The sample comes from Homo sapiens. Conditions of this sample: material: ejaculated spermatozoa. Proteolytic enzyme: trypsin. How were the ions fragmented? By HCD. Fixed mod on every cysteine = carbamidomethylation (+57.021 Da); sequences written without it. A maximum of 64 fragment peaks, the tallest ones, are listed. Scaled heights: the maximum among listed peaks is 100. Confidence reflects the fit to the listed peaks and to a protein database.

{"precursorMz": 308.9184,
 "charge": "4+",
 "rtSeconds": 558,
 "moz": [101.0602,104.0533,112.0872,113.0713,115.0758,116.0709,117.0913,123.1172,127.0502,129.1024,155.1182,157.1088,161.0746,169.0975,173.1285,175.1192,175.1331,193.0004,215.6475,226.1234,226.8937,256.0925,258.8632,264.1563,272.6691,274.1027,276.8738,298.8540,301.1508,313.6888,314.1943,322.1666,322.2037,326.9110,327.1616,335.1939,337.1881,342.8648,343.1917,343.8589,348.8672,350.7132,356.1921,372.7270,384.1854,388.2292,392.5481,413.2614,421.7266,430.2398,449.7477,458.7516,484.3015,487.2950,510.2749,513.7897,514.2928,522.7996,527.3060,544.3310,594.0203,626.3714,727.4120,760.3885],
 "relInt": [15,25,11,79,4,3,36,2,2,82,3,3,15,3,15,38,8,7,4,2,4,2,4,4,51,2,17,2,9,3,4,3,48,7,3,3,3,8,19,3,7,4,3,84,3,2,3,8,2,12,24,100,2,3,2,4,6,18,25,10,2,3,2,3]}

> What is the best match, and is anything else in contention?
GMKGDTVNVRR
Confidence in the match: very high

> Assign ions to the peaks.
{"y1": 175.1192, "y3^2": 215.6475, "y4": 544.3310, "y4^2": 272.6691, "y5^2": 322.2037, "y6^2": 372.7270, "y7^2": 430.2398, "y8^2": 458.7516, "y9^2": 522.7996, "y9^3": 348.8672, "y10^3": 392.5481, "y1-H2O": 157.1088, "y2-NH3": 314.1943, "y3-NH3": 413.2614, "y4-NH3": 527.3060, "y4-NH3^2": 264.1563, "y5-NH3": 626.3714, "y5-NH3^2": 313.6888, "y7-NH3^2": 421.7266, "y8-H2O^2": 449.7477, "y9-H2O^2": 513.7897, "a2": 161.0746, "int(GDT-H2O)": 256.0925, "int(GDT)": 274.1027, "int(KGD)": 301.1508, "imm(M)": 104.0533, "imm(R-NH3)": 112.0872}